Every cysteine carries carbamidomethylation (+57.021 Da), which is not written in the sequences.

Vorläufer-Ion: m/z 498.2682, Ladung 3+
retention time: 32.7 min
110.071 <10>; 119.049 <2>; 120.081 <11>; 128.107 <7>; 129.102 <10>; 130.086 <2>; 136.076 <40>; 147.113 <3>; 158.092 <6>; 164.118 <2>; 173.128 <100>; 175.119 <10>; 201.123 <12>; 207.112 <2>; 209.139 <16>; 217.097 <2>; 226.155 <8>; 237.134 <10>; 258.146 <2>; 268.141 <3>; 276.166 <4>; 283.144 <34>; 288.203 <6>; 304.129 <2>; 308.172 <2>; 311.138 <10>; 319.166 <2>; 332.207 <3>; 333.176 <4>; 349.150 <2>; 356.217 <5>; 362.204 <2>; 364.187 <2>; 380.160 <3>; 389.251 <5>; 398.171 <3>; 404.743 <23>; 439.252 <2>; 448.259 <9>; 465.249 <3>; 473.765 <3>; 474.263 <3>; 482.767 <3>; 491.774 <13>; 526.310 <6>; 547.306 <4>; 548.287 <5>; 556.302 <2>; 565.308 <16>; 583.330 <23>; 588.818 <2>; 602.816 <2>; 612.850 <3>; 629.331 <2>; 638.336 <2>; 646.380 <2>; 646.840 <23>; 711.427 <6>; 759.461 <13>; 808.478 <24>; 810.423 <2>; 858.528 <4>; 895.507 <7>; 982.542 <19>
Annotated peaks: 175.119 = y1, 276.166 = y2, 389.251 = y3, 526.310 = y4, 583.330 = y5, 711.427 = y6, 356.217 = y6^2, 808.478 = y7, 404.743 = y7^2, 895.507 = y8, 448.259 = y8^2, 982.542 = y9, 491.774 = y9^2, 565.308 = y10^2, 646.840 = y11^2, 201.123 = b2, 364.187 = b3, 158.092 = y1-NH3, 439.252 = y8-H2O^2, 482.767 = y9-H2O^2, 556.302 = y10-H2O^2, 173.128 = a2, 226.155 = int PK, 283.144 = int YF-CO, 308.172 = int GHL, 311.138 = int YF, 380.160 = int YFS-H2O, 398.171 = int YFS, 110.071 = imm. H, 120.081 = imm. F, 136.076 = imm. Y
Suggested sequence: SIYFSSPKGHLTR
Estimated confidence: 99%
Mods: none; Molecular formula: C68H105N19O19; Theoretical neutral mass: 1491.7834 Da; Precursor mass error: -0.4 ppm; Matched intensity: 77%; Bonds covered: 11 of 12; Protein: DNA-3-methyladenine glycosylase (MPG, P29372); Protein's organism: Homo sapiens

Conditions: Species of origin: Homo sapiens. The peptides result from digestion with trypsin. Precursor fragmentation: HCD.